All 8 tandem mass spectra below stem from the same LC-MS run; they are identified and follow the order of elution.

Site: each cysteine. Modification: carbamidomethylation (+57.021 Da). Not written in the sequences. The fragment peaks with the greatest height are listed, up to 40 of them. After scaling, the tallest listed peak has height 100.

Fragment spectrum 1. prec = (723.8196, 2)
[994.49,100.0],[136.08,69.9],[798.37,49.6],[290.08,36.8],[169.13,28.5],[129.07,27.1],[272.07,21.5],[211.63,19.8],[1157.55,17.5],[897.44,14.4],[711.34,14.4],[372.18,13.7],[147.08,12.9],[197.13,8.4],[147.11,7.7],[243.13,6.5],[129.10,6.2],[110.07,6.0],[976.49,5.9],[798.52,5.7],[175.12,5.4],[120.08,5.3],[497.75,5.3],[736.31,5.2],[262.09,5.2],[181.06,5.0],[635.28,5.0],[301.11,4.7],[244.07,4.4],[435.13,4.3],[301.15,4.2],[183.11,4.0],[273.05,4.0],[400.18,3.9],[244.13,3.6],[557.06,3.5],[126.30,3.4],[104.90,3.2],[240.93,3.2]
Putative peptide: ECYPVSGQTYSR
Reliability: 99%
Ion assignments:
| m/z | ion |
|---|---|
| 175.12 | y1 |
| 711.34 | y6 |
| 798.37 | y7 |
| 897.44 | y8 |
| 994.49 | y9 |
| 497.75 | y9^2 |
| 1157.55 | y10 |
| 290.08 | b2 |
| 976.49 | y9-H2O |
| 272.07 | b2-H2O |
| 435.13 | b3-H2O |
| 262.09 | a2 |
| 169.13 | int PV-CO |
| 197.13 | int PV |
| 244.13 | int VSG |
| 136.08 | imm. Y |

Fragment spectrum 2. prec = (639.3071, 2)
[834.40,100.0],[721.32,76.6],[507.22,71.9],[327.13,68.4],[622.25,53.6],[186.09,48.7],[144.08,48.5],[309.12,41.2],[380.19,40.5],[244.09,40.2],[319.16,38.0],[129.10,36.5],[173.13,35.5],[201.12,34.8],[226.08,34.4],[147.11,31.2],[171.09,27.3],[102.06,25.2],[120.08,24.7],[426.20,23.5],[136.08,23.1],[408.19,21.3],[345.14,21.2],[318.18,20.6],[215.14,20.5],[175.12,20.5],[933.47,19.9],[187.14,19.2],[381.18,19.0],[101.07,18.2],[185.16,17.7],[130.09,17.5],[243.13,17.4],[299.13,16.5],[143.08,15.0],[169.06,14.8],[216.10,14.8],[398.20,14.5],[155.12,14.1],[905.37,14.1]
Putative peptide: ENTVIVDGMGDK
Reliability: 99%
Ion assignments:
| m/z | ion |
|---|---|
| 147.11 | y1 |
| 319.16 | y3 |
| 507.22 | y5 |
| 622.25 | y6 |
| 721.32 | y7 |
| 834.40 | y8 |
| 933.47 | y9 |
| 244.09 | b2 |
| 345.14 | b3 |
| 129.10 | y1-H2O |
| 130.09 | y1-NH3 |
| 226.08 | b2-H2O |
| 327.13 | b3-H2O |
| 426.20 | b4-H2O |
| 102.06 | a1 |
| 216.10 | a2 |
| 173.13 | int TV-CO |
| 201.12 | int TV |

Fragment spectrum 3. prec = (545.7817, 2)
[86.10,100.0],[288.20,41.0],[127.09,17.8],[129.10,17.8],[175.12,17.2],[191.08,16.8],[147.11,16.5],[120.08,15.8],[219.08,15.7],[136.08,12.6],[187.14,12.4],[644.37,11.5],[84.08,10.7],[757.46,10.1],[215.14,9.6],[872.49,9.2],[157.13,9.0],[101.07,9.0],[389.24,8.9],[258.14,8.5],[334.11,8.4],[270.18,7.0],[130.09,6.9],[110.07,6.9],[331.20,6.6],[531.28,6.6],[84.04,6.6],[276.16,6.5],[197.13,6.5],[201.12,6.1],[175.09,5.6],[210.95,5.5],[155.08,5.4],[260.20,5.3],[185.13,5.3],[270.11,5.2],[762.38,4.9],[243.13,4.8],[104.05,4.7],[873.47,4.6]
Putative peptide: M[+15.9949]ADILQDIR
Reliability: 99%
Ion assignments:
| m/z | ion |
|---|---|
| 175.12 | y1 |
| 288.20 | y2 |
| 531.28 | y4 |
| 644.37 | y5 |
| 757.46 | y6 |
| 872.49 | y7 |
| 219.08 | b2 |
| 334.11 | b3 |
| 155.08 | b2-CH4SO |
| 270.11 | b3-CH4SO |
| 191.08 | a2 |
| 84.04 | imm. Q-NH3 |
| 86.10 | imm. L/I |
| 101.07 | imm. Q |
| 104.05 | imm. M |

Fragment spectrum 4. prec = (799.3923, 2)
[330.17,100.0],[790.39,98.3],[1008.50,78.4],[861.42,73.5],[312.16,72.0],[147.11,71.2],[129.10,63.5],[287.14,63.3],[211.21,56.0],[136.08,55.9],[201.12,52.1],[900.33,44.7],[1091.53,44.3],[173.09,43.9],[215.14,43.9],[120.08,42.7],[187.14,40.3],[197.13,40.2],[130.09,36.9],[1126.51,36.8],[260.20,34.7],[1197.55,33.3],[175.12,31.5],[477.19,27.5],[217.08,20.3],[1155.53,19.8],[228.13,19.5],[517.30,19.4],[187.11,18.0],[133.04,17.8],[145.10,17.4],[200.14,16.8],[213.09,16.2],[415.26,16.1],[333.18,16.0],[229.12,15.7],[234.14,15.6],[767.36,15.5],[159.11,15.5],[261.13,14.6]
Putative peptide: ITDIM[+15.9949]FAGTDEQLK
Reliability: 99%
Ion assignments:
| m/z | ion |
|---|---|
| 147.11 | y1 |
| 260.20 | y2 |
| 517.30 | y4 |
| 790.39 | y7 |
| 861.42 | y8 |
| 1008.50 | y9 |
| 1155.53 | y10 |
| 215.14 | b2 |
| 330.17 | b3 |
| 129.10 | y1-H2O |
| 130.09 | y1-NH3 |
| 1091.53 | y10-CH4SO |
| 197.13 | b2-H2O |
| 312.16 | b3-H2O |
| 187.14 | a2 |
| 201.12 | int DI-CO |
| 217.08 | int TD |
| 229.12 | int DI |
| 261.13 | int IM[+15.9949] |
| 477.19 | int TDIM[+15.9949] |
| 120.08 | imm. F |

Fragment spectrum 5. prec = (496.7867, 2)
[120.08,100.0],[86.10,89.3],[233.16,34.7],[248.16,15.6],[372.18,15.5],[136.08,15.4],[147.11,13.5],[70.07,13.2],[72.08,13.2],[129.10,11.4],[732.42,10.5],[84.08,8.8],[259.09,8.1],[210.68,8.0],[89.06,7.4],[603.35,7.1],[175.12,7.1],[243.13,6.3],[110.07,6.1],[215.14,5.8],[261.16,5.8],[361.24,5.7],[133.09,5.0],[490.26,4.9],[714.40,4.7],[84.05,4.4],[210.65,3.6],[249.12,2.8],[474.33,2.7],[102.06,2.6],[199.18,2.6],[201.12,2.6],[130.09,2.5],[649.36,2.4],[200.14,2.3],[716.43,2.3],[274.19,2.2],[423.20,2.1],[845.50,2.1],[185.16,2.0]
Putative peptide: FLEELITK
Reliability: 99%
Ion assignments:
| m/z | ion |
|---|---|
| 147.11 | y1 |
| 248.16 | y2 |
| 361.24 | y3 |
| 474.33 | y4 |
| 732.42 | y6 |
| 845.50 | y7 |
| 261.16 | b2 |
| 129.10 | y1-H2O |
| 130.09 | y1-NH3 |
| 714.40 | y6-H2O |
| 233.16 | a2 |
| 215.14 | int IT |
| 243.13 | int LE |
| 259.09 | int EE |
| 372.18 | int LEE |
| 84.05 | imm. E-H2O |
| 84.08 | imm. K-NH3 |
| 86.10 | imm. L/I |
| 102.06 | imm. E |
| 120.08 | imm. F |

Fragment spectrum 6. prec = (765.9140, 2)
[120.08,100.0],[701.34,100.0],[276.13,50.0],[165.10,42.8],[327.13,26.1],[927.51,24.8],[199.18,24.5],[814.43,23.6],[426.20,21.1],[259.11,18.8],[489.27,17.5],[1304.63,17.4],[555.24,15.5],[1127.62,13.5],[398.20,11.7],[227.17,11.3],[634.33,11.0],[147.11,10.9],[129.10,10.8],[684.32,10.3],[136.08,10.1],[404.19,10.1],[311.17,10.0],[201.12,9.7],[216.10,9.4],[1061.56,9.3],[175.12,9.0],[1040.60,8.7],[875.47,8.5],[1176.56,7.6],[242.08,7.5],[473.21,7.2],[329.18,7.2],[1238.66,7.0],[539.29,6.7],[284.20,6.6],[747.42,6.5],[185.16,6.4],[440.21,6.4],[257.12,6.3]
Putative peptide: FQQSILLPDNVEK
Reliability: 99%
Ion assignments:
| m/z | ion |
|---|---|
| 147.11 | y1 |
| 489.27 | y4 |
| 701.34 | y6 |
| 814.43 | y7 |
| 1040.60 | y9 |
| 1127.62 | y10 |
| 276.13 | b2 |
| 404.19 | b3 |
| 129.10 | y1-H2O |
| 684.32 | y6-NH3 |
| 259.11 | b2-NH3 |
| 473.21 | b4-H2O |
| 199.18 | int IL-CO |
| 201.12 | int SI |
| 216.10 | int QS |
| 227.17 | int IL |
| 257.12 | int QQ |
| 311.17 | int QSI-H2O |
| 327.13 | int PDN |
| 329.18 | int QSI |
| 426.20 | int PDNV |
| 440.21 | int LPDN |
| 555.24 | int PDNVE |
| 120.08 | imm. F |

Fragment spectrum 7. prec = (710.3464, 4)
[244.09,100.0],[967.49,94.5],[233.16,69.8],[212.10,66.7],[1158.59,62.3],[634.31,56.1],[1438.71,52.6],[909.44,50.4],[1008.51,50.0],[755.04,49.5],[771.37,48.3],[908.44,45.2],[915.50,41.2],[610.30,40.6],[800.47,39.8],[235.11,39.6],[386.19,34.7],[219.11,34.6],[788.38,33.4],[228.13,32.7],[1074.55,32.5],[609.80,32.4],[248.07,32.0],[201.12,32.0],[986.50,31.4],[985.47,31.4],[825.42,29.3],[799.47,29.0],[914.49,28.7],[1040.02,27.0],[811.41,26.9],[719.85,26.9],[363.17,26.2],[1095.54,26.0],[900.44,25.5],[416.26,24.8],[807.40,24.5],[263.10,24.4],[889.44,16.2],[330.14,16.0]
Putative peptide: GADFANPSYVQIHPTCIPVHGTNQSK
Reliability: 90%
Ion assignments:
| m/z | ion |
|---|---|
| 634.31 | y6 |
| 771.37 | y7 |
| 386.19 | y7^2 |
| 967.49 | y9 |
| 1438.71 | y13 |
| 719.85 | y13^2 |
| 788.38 | y14^2 |
| 1040.02 | y18^2 |
| 755.04 | y20^3 |
| 244.09 | b3 |
| 900.44 | y16-NH3^2 |
| 330.14 | int NQS |

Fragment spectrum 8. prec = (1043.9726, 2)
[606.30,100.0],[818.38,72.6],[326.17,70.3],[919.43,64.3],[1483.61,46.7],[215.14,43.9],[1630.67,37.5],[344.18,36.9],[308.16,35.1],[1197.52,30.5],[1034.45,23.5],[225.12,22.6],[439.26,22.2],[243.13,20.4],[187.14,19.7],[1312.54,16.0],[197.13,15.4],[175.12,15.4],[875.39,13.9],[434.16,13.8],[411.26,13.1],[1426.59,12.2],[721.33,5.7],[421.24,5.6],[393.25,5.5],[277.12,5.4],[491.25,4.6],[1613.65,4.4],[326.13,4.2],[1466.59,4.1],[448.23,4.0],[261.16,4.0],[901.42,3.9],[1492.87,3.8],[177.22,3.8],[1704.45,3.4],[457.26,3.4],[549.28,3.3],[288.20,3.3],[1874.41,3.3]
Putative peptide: ELTIFGNDYDTPDGTCIR
Reliability: 99%
Ion assignments:
| m/z | ion |
|---|---|
| 175.12 | y1 |
| 288.20 | y2 |
| 448.23 | y3 |
| 549.28 | y4 |
| 606.30 | y5 |
| 721.33 | y6 |
| 818.38 | y7 |
| 919.43 | y8 |
| 1034.45 | y9 |
| 1197.52 | y10 |
| 1312.54 | y11 |
| 1426.59 | y12 |
| 1483.61 | y13 |
| 1630.67 | y14 |
| 243.13 | b2 |
| 344.18 | b3 |
| 457.26 | b4 |
| 901.42 | y8-H2O |
| 1466.59 | y13-NH3 |
| 1613.65 | y14-NH3 |
| 225.12 | b2-H2O |
| 326.17 | b3-H2O |
| 439.26 | b4-H2O |
| 215.14 | a2 |
| 261.16 | int IF |
| 434.16 | int FGND |

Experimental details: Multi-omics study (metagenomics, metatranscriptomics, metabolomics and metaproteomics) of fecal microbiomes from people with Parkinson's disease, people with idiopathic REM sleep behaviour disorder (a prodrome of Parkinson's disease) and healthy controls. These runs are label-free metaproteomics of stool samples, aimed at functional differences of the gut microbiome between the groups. Sample details: organism: human gut metagenome; material: feces. Enzyme: trypsin. Which instrument? Q Exactive HF.